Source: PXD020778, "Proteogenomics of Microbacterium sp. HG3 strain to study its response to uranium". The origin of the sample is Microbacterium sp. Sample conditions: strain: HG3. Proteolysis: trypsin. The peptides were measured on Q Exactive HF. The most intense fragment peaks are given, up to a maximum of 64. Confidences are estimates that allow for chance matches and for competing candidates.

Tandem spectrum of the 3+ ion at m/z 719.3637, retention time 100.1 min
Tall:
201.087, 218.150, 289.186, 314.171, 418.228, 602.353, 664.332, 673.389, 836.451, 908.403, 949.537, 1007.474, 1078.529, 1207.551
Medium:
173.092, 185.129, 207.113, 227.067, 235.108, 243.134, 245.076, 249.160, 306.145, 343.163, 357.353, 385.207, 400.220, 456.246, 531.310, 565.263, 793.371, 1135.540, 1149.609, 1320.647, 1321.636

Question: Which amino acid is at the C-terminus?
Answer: Lysine (K).

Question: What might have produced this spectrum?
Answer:
1) KSGEYVEDVAELYAAIEAAK, probability 99%

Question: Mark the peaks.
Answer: 173.09 -> AE-28 internal, 185.13 -> AI internal, 201.09 -> AE internal, 207.11 -> YA-28 internal, 218.15 -> y2, 227.07 -> ED-18 internal, 235.11 -> YA internal, 243.13 -> EL internal, 245.08 -> ED internal, 289.19 -> y3, 306.15 -> YAA internal, 314.17 -> AEL internal, 385.21 -> AAIE internal, 400.22 -> y4-18, 418.23 -> y4, 531.31 -> y5, 565.26 -> b5, 602.35 -> y6, 664.33 -> b6, 673.39 -> y7, 793.37 -> b7, 836.45 -> y8, 908.40 -> b8, 949.54 -> y9, 1007.47 -> b9, 1149.61 -> y11, 1207.55 -> b11, 1320.65 -> b12

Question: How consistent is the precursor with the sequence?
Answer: m/z (calc) = 719.3634; error = +0.4 ppm.